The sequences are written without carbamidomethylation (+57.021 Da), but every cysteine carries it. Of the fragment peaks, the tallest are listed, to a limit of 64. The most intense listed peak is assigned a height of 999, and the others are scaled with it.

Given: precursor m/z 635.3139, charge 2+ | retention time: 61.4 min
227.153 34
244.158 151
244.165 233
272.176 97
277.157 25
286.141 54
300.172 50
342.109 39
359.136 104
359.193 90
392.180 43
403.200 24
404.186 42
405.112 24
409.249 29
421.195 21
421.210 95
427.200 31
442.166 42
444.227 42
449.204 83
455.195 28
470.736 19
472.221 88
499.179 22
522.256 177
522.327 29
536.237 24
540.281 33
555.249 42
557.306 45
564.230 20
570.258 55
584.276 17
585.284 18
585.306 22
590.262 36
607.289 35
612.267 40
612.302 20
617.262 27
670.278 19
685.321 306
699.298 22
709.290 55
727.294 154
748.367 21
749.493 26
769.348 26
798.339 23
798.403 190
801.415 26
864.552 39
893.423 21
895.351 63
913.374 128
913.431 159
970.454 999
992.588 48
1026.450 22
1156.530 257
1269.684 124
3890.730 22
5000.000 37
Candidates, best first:
* LWGDLYYDPK | near certain, 99%
Molecular formula: C62H84N12O17
Mass error: +4.3 ppm
Intensity explained: 65%
Backbone bonds with an ion: 8 of 9
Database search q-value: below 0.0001
Precursor neutral mass: 1268.613 Da
Fragment matches:
- y2, 244.165
- a2, 272.176
- int. LY, 277.157
- int. GDL, 286.141
- b2, 300.172
- int. WGD, 359.136
- y3, 359.193
- int. DLY, 392.180
- a4, 444.227
- int. GDLY, 449.204
- b4, 472.221
- y4, 522.256
- int. DLYY, 555.249
- a5, 557.306
- y9-NH3²⁺, 570.258
- b5, 585.306
- y5, 685.321
- b6, 748.367
- y6, 798.403
- b7-H2O, 893.423
- y7, 913.431
- y8, 970.454
- b8, 1026.450
- y9, 1156.530

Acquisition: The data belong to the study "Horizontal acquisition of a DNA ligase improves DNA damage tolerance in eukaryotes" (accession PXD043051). The sample was sourced from Adineta vaga. The sample: material: whole animal soluble protein extract. The proteins had been digested by trypsin. Data acquired on timsTOF Pro.